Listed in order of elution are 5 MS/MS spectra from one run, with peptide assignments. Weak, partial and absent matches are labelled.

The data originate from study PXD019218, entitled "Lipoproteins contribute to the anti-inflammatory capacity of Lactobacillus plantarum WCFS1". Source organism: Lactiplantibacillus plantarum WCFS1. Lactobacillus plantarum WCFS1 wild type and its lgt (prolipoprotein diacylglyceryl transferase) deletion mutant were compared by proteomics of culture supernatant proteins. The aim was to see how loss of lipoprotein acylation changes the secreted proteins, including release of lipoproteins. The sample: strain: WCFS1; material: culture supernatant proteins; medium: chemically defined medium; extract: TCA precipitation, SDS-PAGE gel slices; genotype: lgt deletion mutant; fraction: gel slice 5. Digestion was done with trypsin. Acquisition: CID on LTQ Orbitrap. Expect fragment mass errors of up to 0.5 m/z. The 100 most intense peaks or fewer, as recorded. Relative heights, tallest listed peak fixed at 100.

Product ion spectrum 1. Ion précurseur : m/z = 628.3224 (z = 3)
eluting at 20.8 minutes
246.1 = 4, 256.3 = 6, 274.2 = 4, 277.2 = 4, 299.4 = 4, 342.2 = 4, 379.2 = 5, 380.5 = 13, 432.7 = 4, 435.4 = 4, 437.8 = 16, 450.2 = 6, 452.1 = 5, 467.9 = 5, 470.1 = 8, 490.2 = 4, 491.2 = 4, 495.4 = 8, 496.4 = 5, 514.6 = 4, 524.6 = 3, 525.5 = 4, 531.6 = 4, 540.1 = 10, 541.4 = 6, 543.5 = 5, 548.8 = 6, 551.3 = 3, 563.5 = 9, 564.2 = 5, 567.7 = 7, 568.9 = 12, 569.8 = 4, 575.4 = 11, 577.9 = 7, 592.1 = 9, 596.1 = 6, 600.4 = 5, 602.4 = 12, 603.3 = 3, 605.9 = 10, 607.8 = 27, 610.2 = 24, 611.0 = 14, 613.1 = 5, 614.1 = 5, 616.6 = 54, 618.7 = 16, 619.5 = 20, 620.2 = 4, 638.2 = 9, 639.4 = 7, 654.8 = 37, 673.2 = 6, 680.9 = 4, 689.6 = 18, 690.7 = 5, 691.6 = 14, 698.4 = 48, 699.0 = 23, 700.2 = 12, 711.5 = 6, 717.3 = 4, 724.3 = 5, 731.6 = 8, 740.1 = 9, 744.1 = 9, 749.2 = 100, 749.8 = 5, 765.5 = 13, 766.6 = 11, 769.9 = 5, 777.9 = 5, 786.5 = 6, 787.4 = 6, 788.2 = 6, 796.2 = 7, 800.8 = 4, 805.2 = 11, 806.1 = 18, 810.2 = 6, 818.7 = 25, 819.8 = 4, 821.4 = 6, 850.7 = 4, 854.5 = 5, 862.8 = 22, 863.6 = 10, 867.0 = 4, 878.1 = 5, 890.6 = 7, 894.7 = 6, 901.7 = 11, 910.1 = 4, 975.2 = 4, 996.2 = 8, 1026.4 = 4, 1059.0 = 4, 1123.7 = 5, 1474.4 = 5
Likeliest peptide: GTDLTSATFN(deam)DIKTNKR (65%); or GTDLTSATFNDIKTN(deam)KR (30%)
Peak labels for the first candidate: 749.2 -> y13++ | 698.4 -> y12++ | 654.8 -> y11++ | 610.2 -> b12-H2O++ or y10-H2O++ | 862.8 -> y15++ | 619.5 -> y10++ or b12++ | 689.6 -> y12-H2O++ | 437.8 -> y7++ | 380.5 -> y6++ | 568.9 -> y9++ | 805.2 -> y14++ | 575.4 -> b6 | 740.1 -> y13-H2O++ | 470.1 -> b5-H2O | 495.4 -> y8++ | 246.1 -> a3 | 274.2 -> b3

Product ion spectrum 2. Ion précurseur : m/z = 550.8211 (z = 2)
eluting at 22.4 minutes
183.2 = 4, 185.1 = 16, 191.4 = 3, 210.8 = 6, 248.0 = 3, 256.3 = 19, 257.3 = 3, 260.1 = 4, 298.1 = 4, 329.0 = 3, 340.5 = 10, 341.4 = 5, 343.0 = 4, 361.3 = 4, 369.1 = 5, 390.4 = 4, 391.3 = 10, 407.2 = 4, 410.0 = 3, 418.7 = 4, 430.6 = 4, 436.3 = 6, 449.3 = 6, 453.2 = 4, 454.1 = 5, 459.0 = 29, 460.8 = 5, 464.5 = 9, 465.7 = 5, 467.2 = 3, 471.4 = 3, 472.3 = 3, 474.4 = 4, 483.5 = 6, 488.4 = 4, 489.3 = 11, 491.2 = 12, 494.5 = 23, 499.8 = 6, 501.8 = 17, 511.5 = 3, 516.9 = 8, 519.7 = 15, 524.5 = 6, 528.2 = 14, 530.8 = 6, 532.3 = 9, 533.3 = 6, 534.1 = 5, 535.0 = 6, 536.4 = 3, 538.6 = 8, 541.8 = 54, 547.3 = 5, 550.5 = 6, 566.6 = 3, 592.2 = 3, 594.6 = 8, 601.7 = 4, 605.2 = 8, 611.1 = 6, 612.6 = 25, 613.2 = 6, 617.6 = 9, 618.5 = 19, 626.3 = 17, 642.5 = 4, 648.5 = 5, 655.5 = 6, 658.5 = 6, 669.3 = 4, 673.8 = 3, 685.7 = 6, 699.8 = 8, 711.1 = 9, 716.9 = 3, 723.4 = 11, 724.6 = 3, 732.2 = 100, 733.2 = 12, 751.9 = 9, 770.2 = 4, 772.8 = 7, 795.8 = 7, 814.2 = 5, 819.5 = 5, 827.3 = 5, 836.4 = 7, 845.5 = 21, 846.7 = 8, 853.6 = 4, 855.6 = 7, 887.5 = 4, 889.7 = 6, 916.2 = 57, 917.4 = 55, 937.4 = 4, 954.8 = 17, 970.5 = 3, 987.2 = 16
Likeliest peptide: LAALNQ(deam)QLTK (65%); or LAALN(deam)QQLTK (30%)
Peak labels for the first candidate: 732.2 -> y6 | 916.2 -> y8 | 541.8 -> p-H2O++ | 459.0 -> y8++ | 494.5 -> y9++ | 845.5 -> y7 | 618.5 -> y5 | 256.3 -> b3 | 954.8 -> b9 | 185.1 -> b2 | 733.2 -> y6 M+1 | 489.3 -> y4 | 723.4 -> b7-NH3 | 369.1 -> b4 | 853.6 -> b8 | 361.3 -> y3 | 970.5 -> y9-NH3 | 248.0 -> y2

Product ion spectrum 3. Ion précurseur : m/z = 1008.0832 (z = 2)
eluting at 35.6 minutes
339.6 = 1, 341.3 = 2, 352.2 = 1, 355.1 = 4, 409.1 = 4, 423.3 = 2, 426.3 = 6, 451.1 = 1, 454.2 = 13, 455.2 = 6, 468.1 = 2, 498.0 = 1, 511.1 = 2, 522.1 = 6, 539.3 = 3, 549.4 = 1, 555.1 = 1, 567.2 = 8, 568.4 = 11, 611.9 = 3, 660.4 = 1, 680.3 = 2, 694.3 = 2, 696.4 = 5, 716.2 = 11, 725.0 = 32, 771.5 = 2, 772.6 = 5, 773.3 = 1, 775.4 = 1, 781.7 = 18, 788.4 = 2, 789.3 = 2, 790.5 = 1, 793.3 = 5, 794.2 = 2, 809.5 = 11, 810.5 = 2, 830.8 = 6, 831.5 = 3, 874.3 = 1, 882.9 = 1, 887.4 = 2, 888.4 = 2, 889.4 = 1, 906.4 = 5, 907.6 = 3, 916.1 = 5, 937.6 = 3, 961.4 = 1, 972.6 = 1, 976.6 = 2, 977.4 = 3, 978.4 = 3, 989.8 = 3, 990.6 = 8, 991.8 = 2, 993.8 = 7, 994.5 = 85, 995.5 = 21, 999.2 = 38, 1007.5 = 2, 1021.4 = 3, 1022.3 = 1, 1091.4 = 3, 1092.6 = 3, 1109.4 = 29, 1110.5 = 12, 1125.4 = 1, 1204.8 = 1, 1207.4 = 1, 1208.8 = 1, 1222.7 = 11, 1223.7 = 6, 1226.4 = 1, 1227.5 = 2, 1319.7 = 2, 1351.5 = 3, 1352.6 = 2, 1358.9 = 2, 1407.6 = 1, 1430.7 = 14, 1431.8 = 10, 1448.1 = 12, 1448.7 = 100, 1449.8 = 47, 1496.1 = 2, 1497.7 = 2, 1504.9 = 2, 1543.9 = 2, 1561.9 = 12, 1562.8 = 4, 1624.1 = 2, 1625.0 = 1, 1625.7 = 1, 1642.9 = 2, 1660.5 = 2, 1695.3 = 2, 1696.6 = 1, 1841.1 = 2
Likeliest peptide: ALGLVIPELN(deam)GKLQGHAQR (99%)
Peak labels: 1448.7 -> y13 | 994.5 -> y9 | 1449.8 -> y13 M+1 | 999.2 -> p-H2O++ | 725.0 -> y13++ | 1109.4 -> y10 | 995.5 -> y9 M+1 | 781.7 -> y14++ | 1430.7 -> b14-NH3 or y13-H2O | 454.2 -> b5 | 1448.1 -> b14 | 1110.5 -> y10 M+1 | 1561.9 -> y14 | 1222.7 -> y11 | 716.2 -> y13-H2O++ or b14-NH3++ | 568.4 -> y5 | 809.5 -> y7 | 567.2 -> b6 | 1223.7 -> y11 M+1 | 426.3 -> a5 | 916.1 -> y17++ | 772.6 -> y14-H2O++ | 793.3 -> b8 | 696.4 -> y6 | 355.1 -> b4 | 1562.8 -> y14 M+1 | 1092.6 -> y10-NH3 | 977.4 -> y9-NH3 | 539.3 -> a6 | 611.9 -> y11++ | 1021.4 -> b10 | 937.6 -> y8 | 1624.1 -> b16-H2O | 887.4 -> y16++ | 976.6 -> y9-H2O | 1543.9 -> y14-H2O | 794.2 -> b8 M+1 | 810.5 -> y7 M+1 | 1022.3 -> b10 M+1

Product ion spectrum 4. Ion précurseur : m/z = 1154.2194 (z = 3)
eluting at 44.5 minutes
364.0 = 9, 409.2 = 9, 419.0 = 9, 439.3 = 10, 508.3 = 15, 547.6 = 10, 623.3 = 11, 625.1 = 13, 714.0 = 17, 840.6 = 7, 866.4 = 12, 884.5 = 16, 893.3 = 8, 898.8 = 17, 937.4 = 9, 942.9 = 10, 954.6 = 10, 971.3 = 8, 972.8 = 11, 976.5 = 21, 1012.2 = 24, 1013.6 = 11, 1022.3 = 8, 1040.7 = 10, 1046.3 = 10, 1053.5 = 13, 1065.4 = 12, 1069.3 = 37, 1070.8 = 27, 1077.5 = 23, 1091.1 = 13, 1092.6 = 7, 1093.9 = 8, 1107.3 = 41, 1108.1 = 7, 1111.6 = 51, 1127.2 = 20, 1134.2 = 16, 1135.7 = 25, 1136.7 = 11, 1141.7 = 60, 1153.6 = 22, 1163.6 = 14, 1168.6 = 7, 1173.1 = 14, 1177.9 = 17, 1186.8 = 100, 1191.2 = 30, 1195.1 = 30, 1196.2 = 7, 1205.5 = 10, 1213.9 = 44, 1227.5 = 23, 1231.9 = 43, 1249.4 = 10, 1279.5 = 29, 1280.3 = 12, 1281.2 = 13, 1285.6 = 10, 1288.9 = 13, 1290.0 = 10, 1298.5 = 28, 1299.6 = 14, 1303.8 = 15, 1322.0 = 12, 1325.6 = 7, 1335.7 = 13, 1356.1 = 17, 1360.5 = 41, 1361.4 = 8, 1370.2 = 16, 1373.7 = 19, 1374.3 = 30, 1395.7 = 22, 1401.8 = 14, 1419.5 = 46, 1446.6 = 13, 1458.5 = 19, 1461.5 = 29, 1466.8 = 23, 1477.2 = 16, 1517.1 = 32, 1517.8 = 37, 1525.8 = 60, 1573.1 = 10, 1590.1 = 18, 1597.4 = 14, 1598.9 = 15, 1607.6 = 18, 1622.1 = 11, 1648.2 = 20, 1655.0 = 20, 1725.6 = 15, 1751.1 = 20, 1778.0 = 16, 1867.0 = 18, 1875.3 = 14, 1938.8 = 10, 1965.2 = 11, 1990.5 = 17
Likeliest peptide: M(ox)NDWKDATLTEGYN(deam)GYTALASAGQYVNVYVK picked at isotope +1 (45%); or M(ox)N(deam)DWKDATLTEGYNGYTALASAGQYVNVYVK picked at isotope +1 (30%); or M(ox)NDWKDATLTEGYNGYTALASAGQ(deam)YVNVYVK picked at isotope +1 (10%); or M(ox)NDWKDATLTEGYNGYTALASAGQYVNVYVK picked at isotope +2 (5%)
Peak labels for the first candidate: 1186.8 -> b22-H2O++ | 1525.8 -> b28++ | 1419.5 -> b26++ | 1360.5 -> b12-H2O | 1069.3 -> y9 | 1517.1 -> b28-H2O++ | 1279.5 -> b24-H2O++ | 1298.5 -> y12 | 1012.2 -> y8 | 1227.5 -> y11 | 1607.6 -> b29++ | 1370.2 -> b25++ | 884.5 -> y7 | 508.3 -> y4 | 1299.6 -> y12 M+1 | 1091.1 -> b9 | 1288.9 -> b24++ | 439.3 -> b7++ | 409.2 -> y3 | 1361.4 -> b12-H2O M+1 | 1022.3 -> y28-H2O+++

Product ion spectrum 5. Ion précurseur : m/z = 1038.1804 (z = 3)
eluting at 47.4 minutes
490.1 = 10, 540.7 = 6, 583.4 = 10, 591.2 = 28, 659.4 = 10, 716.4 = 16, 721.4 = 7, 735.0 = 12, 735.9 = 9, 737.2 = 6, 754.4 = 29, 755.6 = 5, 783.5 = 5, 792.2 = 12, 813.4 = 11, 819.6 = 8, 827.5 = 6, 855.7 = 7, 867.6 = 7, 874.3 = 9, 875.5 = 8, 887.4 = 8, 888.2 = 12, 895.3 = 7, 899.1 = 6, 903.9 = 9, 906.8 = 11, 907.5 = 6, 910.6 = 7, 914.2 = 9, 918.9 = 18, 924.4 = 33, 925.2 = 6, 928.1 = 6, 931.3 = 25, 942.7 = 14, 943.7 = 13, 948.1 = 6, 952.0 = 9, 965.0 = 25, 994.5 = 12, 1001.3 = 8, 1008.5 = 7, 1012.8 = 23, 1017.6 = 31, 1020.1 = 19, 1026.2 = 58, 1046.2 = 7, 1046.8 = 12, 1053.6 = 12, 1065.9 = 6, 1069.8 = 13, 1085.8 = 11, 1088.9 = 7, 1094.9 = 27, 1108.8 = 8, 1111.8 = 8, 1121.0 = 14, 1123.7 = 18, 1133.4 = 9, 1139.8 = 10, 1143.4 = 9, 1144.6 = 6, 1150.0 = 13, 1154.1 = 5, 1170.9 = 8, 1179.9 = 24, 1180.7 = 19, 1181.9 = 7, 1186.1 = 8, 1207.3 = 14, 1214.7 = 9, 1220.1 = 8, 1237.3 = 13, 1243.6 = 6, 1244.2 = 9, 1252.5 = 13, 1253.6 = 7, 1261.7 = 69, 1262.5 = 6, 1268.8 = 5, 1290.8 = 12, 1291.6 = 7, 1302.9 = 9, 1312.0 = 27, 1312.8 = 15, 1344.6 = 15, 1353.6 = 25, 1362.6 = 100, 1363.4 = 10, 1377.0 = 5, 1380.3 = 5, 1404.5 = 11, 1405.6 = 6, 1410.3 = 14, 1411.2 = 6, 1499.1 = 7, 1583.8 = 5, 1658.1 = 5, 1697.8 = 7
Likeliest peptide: TADPNKADDIASQAAIAQFMEGLYTTNQK (99%)
Peak labels: 1362.6 -> b26++ | 1261.7 -> b24++ | 924.4 -> y8 | 754.4 -> y6 | 591.2 -> y5 | 1094.9 -> b21++ | 1312.0 -> b25++ | 965.0 -> b19++ | 1353.6 -> b26-H2O++ | 1123.7 -> b22++ | 942.7 -> y26+++ | 1252.5 -> b24-H2O++ | 792.2 -> b16++ | 1053.6 -> y9 | 813.4 -> b8 | 490.1 -> y4 | 907.5 -> y8-NH3 | 737.2 -> y6-NH3 | 827.5 -> b17++ | 1243.6 -> y23++